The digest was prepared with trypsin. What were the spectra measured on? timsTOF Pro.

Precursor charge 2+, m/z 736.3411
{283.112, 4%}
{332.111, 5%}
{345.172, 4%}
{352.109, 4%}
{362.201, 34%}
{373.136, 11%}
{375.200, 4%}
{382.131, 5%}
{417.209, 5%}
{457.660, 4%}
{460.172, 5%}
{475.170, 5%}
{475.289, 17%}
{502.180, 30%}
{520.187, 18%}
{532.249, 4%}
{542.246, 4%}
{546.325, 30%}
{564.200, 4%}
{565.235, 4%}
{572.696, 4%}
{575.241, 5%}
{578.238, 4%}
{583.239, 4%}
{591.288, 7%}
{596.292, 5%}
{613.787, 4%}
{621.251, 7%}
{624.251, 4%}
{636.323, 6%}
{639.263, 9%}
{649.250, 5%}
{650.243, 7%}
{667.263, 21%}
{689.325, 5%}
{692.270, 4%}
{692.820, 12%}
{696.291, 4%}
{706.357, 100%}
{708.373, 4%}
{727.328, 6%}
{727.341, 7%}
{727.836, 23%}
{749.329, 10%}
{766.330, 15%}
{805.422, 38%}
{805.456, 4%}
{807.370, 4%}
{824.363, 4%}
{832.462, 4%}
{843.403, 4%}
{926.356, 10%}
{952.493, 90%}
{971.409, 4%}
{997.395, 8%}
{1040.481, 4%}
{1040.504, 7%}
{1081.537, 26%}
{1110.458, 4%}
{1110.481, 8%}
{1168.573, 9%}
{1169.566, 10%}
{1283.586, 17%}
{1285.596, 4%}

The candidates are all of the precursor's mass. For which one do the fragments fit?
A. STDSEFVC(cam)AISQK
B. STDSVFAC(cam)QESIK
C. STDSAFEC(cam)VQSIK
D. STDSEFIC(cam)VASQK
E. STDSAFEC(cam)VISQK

(A)

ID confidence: 99%
Identified fragments:
332.111: DSE internal
345.172: y3-NH3+
362.201: y3+
373.136: b4-H2O+
475.289: y4+
502.180: b5-H2O+
520.187: b5+
546.325: y5+
639.263: a6+
649.250: b6-H2O+
667.263: b6+
689.325: y6-NH3+
692.820: y12++
706.357: y6+
727.341: parent-H2O++
727.836: parent-NH3++
766.330: b7+
805.422: y7+
926.356: b8+
952.493: y8+
997.395: b9+
1081.537: y9+
1110.481: b10+
1168.573: y10+
1169.566: y10+ M+1
1283.586: y11+